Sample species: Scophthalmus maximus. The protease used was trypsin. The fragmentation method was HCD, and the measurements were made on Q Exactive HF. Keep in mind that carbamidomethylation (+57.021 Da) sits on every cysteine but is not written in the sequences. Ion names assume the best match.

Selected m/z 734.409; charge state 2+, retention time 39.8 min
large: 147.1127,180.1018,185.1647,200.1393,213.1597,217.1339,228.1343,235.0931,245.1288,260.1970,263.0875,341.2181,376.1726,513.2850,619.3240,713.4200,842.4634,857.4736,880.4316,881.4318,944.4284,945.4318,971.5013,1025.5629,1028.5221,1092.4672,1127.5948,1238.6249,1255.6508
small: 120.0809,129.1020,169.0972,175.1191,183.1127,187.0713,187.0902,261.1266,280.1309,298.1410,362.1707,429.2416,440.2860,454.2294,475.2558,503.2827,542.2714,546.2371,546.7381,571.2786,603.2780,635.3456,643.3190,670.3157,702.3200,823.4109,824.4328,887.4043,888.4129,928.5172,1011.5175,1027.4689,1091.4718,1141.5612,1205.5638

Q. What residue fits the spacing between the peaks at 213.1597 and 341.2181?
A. Here the gap is 128.0584, a match for glutamine (Q) with its residue mass of 128.0586.

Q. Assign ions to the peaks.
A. 147.1127 = y1 +K, 260.1970 = y2 +L, 503.2827 = y4 +NE, 713.4200 = y6 +PL, 842.4634 = y7 +E, 971.5013 = y8 +E, 1028.5221 = y9 +G, 1127.5948 = y10 +V, 1255.6508 = y11 +Q, 213.1597 = b2 +IV, 341.2181 = b3 +Q, 440.2860 = b4 +V, 129.1020 = y1-H2O, 1238.6249 = y11-NH3, 619.3240 = y11-H2O++, 185.1647 = a2, 187.0713 = int(GE), 200.1393 = int(VQ-CO), 228.1343 = int(VQ), 454.2294 = int(EPLN)

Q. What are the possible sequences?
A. IVQVGEEPLNELK, probability 99%
Looks chimeric with: MMLM[Oxidation]GPM[Oxidation]TGFYR (2+), giving 175.1191 = y1, 263.0875 = b2, 376.1726 = b3, 542.2714 = y4, 643.3190 = y5, 887.4043 = y7, 944.4284 = y8, 1091.4718 = y9